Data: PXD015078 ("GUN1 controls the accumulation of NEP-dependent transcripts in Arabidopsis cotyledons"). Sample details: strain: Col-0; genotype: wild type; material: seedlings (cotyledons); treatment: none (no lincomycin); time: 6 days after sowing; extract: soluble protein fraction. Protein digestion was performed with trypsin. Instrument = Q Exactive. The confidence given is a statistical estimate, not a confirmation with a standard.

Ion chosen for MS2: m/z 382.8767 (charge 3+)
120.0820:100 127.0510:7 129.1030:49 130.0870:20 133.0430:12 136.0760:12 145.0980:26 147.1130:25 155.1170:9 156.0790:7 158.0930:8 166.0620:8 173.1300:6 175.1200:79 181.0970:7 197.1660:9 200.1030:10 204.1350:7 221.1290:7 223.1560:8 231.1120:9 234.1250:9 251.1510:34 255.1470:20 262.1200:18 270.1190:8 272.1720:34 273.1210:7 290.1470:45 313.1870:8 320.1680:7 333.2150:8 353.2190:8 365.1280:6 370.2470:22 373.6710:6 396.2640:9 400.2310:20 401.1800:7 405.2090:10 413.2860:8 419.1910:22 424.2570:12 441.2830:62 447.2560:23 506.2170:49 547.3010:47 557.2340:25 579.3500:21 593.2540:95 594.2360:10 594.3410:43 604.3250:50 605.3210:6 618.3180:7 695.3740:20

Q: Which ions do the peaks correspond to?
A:
ion	m/z
y1	175.12
y2	290.15
y3	419.19
y4	506.22
y5	593.25
b3	370.25
b4	441.28
y1-NH3	158.09
y2-NH3	273.12
y3-H2O	401.18
b3-NH3	353.22
b4-NH3	424.26
a4	413.29
int(LQA)	313.19

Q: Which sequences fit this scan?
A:
#1 KLQALSSEDR | 99%

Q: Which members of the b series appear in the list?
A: b3 and b4.

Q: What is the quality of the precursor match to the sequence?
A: The error is +3.7 ppm, given a calculated m/z of 382.8753.

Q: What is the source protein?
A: Delta-1-pyrroline-5-carboxylate synthase A (P5CSA, P54887), residues 308 to 317 (not unique: other genes encoding it, 6).